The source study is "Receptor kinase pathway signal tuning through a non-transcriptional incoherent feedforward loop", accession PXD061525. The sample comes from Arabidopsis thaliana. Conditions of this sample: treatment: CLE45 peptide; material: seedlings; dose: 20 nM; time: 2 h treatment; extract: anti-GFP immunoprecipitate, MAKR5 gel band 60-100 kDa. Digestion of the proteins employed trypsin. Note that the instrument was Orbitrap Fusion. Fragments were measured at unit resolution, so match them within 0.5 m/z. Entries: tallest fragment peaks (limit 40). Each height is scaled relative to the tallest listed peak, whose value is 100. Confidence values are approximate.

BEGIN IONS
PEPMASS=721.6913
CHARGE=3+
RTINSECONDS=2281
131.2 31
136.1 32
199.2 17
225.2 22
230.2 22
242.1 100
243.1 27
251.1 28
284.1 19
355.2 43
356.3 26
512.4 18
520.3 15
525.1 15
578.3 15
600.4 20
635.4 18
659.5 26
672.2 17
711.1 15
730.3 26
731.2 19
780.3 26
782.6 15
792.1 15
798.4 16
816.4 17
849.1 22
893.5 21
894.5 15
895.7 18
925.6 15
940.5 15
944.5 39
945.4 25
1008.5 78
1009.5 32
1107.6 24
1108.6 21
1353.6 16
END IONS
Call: IQLLNQTNMVDYAM(ox)DIHK, very high, 99%
Modifications: oxidation on M14
Calculated monoisotopic mass: 2162.0500 Da
Share of listed intensity explained: 55%
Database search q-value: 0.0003
Protein: Eukaryotic translation initiation factor 3 subunit E (TIF3E1, Q9C5Z3)
Species: Arabidopsis thaliana
Precursor neutral mass: 2162.052 Da
Residues the ladder does not order: I1-Q2, L4-N8, H17-K18
Explained peaks: 242.1: b2, 1008.5: y8, 355.2: b3, 1009.5: y8 isotope, 136.1: imm(Y), 730.3: y6, 659.5: y5, 1107.6: y9, 225.2: b2-NH3, 893.5: y7, 1108.6: y9 isotope, 284.1: y2, 512.4: y4, 199.2: y3++, 894.5: y7 isotope, 578.3: b10++, 782.6: y13-H2O++, 940.5: b16++, 925.6: b8